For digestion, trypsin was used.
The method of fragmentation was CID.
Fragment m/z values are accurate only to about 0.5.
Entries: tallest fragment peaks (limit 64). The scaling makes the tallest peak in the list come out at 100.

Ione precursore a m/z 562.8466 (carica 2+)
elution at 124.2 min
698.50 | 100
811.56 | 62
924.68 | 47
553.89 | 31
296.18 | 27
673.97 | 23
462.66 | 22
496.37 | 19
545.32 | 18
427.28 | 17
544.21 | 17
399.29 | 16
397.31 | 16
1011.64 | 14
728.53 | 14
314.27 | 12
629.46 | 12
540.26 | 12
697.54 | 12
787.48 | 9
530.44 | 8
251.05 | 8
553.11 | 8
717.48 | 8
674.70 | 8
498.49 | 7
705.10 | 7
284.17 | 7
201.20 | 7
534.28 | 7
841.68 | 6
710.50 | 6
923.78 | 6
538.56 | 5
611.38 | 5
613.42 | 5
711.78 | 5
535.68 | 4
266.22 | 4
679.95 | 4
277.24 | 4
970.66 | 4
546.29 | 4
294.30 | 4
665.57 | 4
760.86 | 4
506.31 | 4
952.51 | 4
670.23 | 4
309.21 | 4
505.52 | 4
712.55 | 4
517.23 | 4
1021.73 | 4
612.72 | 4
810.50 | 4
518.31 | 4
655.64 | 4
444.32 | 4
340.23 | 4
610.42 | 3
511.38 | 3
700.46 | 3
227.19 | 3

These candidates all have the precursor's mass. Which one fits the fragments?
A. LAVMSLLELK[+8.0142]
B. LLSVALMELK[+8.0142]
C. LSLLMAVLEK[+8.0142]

Option C, LSLLMAVLEK[+8.0142].

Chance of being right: 0.99
Peaks accounted for: 201.20 = b2; 266.22 = y2-H2O; 296.18 = b3-H2O; 314.27 = b3; 397.31 = y3; 399.29 = a4; 427.28 = b4; 496.37 = y4; 530.44 = a5; 553.89 = precursor-H2O++; 611.38 = b6-H2O; 629.46 = b6; 698.50 = y6; 700.46 = a7; 710.50 = b7-H2O; 728.53 = b7; 811.56 = y7; 841.68 = b8; 924.68 = y8; 970.66 = b9; 1011.64 = y9